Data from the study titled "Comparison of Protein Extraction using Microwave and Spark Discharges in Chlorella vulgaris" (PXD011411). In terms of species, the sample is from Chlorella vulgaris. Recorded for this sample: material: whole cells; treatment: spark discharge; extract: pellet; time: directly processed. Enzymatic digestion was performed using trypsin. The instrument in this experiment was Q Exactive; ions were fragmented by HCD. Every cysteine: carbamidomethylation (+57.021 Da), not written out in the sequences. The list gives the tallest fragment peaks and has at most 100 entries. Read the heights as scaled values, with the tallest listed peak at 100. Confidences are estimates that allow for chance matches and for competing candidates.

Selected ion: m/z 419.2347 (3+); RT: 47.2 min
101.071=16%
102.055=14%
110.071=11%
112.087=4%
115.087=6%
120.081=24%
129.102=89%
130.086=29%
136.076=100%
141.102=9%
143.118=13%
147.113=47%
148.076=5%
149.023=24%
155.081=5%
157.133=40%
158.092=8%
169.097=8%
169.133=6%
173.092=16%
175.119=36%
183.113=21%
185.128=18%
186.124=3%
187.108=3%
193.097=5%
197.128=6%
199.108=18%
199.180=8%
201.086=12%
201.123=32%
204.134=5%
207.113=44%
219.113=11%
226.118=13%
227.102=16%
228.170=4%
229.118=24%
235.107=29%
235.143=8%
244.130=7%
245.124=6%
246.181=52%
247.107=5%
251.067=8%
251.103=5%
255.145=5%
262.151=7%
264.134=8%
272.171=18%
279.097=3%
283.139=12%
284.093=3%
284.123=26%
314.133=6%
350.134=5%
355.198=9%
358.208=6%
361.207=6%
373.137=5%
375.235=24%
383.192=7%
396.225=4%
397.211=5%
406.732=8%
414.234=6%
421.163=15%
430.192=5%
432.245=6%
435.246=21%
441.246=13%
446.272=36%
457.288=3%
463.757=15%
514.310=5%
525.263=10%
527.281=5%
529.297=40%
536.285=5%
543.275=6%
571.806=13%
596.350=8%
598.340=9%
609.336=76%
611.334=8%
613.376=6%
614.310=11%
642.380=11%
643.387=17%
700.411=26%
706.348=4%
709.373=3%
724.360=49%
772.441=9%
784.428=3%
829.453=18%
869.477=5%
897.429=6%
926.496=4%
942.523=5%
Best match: IAEGDKLPADVK
Confidence in the match: confident, 99%
Chemical formula: C55H94N14O19; Mass error: +0.2 ppm; Share of listed intensity explained: 27%; Backbone bonds with an ion: 9 of 11; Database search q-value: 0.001; Precursor neutral mass: 1254.682 Da; Residues whose order the peaks leave open: G4-K6
Identified fragments: 147.113 -> y(1), 246.181 -> y(2), 361.207 -> y(3), 432.245 -> y(4), 529.297 -> y(5), 642.380 -> y(6), 942.523 -> y(9), 536.285 -> y(10)²⁺, 571.806 -> y(11)²⁺, 185.128 -> b(2), 614.310 -> b(6), 129.102 -> y(1)-H2O, 130.086 -> y(1)-NH3, 228.170 -> y(2)-H2O, 414.234 -> y(4)-H2O, 527.281 -> y(10)-H2O²⁺, 355.198 -> b(7)-H2O²⁺, 157.133 -> a(2), 102.055 -> immonium E